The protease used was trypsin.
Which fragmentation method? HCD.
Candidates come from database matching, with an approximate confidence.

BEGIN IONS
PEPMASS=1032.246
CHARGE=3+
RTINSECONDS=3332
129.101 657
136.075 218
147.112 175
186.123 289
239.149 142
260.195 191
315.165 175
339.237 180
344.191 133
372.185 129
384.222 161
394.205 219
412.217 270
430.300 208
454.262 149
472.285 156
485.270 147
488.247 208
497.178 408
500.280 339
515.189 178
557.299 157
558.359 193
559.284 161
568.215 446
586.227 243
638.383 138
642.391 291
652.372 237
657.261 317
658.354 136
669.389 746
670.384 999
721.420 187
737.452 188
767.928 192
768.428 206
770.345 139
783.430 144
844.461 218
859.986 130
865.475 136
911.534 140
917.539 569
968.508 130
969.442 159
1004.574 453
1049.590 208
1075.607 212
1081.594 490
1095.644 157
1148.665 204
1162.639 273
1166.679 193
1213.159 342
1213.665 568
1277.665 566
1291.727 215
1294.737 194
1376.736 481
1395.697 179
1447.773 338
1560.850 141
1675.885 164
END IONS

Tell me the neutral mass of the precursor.
Using (m/z − 1.00728) × 3, the mass is 3093.716 Da.

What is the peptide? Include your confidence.
GKASGVGLPGGSLPIKDLAVDSASPVYQAVIK, 0.99

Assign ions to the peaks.
y1-H2O (129.101); imm Y (136.075); y1 (147.112); b2 (186.123); b3-H2O (239.149); y2 (260.195); ASGV internal (315.165); PIK internal (339.237); b4 (344.191); b9^2 (384.222); PGGSL internal (412.217); y4 (430.300); PIKD internal (454.262); a6 (472.285); PVYQ internal (488.247); b6 (500.280); b7 (557.299); y5 (558.359); PVYQA internal (559.284); PIKDLA internal (638.383); a8 (642.391); b8-H2O (652.372); PVYQAV internal (658.354); b8 (670.384); y6 (721.420); b17^2 (767.928); b17^2 13C (768.428); b19^2 (859.986); y8 (917.539); b12 (968.508); y9 (1004.574); y10 (1075.607); b13 (1081.594); y11 (1162.639); y24^2 (1213.159); y24^2 13C (1213.665); y12 (1277.665); b15 (1291.727); y13 (1376.736); y14 (1447.773); y15 (1560.850); y16 (1675.885)

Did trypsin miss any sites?
missed=2; after K2 and K16.

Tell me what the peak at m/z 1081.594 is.
The ion b13 accounts for m/z 1081.594: the first 13 residues (GKASGVGLPGGSL), charge 1+.